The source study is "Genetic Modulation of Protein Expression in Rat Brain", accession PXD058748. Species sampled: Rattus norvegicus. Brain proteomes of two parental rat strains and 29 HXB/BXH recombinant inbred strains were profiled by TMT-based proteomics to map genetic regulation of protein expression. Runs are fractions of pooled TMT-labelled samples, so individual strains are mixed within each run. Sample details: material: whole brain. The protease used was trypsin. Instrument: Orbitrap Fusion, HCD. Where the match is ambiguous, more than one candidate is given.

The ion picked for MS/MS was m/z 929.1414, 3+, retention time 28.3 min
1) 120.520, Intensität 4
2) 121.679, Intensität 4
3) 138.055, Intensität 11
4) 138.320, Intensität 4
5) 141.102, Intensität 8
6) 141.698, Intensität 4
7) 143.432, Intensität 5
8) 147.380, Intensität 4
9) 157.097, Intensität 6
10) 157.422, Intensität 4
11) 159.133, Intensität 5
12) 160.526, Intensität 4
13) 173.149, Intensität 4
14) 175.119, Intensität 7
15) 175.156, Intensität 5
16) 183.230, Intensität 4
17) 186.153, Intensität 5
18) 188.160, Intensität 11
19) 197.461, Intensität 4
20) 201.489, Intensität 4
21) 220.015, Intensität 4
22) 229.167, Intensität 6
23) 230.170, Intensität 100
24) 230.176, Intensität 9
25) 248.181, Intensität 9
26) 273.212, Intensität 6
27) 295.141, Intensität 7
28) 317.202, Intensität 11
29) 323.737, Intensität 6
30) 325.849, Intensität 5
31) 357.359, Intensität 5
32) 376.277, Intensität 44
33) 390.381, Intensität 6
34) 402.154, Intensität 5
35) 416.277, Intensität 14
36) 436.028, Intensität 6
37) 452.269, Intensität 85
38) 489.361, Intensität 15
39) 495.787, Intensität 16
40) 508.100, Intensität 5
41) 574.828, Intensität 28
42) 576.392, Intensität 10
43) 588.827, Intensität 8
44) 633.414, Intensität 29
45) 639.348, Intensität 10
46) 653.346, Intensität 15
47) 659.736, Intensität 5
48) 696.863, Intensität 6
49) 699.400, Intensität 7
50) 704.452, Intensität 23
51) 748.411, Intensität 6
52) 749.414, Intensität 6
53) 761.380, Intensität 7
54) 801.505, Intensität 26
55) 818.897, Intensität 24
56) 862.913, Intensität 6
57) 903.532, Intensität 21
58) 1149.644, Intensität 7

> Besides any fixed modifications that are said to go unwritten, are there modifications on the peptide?
Yes, record a TMT 6/10/11-plex tag on the N-terminus, a TMT 6/10/11-plex tag on K2 and a TMT 6/10/11-plex tag on K20.

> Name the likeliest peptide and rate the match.
[+229.1629]-SK[+229.1629]NDSWESEDSSSSPAGSLK[+229.1629]
Confidence in the match: 0.99
Next best: none

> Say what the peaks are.
230.170 (whole tag); 317.202 (b1); 376.277 (y1); 452.269 (b4++); 489.361 (y2); 495.787 (b5++); 576.392 (y3); 588.827 (b6++); 633.414 (y4); 653.346 (b7++); 696.863 (b8++); 704.452 (y5); 761.380 (b9++); 801.505 (y6); 818.897 (b10++); 903.532 (b4)

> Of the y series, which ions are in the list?
y1, y2, y3, y4, y5 and y6.

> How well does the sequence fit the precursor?
That is an error of 0.0 ppm, since the calculated m/z is 929.1414.

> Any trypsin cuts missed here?
Count: 1. Location: after K2.